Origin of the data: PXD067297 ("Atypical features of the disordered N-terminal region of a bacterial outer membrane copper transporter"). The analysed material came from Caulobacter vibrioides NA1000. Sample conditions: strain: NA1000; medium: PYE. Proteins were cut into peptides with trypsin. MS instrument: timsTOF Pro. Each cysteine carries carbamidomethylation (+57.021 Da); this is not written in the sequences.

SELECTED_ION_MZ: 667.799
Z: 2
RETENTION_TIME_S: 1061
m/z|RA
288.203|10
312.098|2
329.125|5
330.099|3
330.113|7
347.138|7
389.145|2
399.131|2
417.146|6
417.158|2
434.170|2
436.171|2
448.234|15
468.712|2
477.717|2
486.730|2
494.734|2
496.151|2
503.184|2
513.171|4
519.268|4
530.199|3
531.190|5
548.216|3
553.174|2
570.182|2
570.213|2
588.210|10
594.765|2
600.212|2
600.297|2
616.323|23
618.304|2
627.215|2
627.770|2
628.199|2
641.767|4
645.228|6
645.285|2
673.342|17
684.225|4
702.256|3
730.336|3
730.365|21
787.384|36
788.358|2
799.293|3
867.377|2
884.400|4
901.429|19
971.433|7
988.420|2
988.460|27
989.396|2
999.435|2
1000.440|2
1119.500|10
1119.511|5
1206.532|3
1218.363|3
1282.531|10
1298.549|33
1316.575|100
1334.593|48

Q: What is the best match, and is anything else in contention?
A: QSMSNGGGPACLR
Confidence in the match: very strong

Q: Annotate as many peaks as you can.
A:
y2+	288.203
b3-H2O+	329.125
b3-NH3+	330.113
b3+	347.138
b4-NH3+	417.146
b4+	434.170
y3+	448.234
y10++	494.734
y4+	519.268
b5-H2O+	530.199
b5-NH3+	531.190
b5+	548.216
b6-NH3+	588.210
y12-H2O++	594.765
y5+	616.323
b7-NH3+	645.228
y6+	673.342
b8-NH3+	702.256
y7+	730.365
y8+	787.384
y9-NH3+	884.400
y9+	901.429
y10-NH3+	971.433
y10+	988.460
y11+	1119.500
y12+	1206.532
p+	1334.593

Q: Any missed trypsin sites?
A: No, none.

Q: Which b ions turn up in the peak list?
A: b3, b4 and b5.